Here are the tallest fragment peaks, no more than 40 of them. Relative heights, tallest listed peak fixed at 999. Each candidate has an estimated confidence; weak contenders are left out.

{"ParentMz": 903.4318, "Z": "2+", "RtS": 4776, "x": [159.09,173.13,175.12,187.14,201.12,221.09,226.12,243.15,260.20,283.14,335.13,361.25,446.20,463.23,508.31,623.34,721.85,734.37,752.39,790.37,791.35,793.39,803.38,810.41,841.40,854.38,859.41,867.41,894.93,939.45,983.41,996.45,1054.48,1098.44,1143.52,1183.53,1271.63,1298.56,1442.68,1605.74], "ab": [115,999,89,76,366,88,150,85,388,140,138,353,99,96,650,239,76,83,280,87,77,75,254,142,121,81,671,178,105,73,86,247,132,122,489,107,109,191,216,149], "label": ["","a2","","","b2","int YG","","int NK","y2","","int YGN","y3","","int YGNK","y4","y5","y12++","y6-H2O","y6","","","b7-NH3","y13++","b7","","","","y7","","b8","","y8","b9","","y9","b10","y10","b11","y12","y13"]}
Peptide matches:
  SIYGNKFEDEN(+0.98)FTLK, probability 99%
Elemental formula: C82H120N18O28
Calculated monoisotopic mass: 1804.8519 Da
Precursor error: -1.6 ppm
Intensity explained: 75%
Stretches of unproven order: S1-I2, G4-N5, L14-K15

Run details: The sample was prepared from Bombyx mori. Experimental condition: material: whole animal; time: egg, freshly laid (white); stage: egg. The digestion used trypsin. MS2 spectra: HCD, acquired on Orbitrap Exploris 480.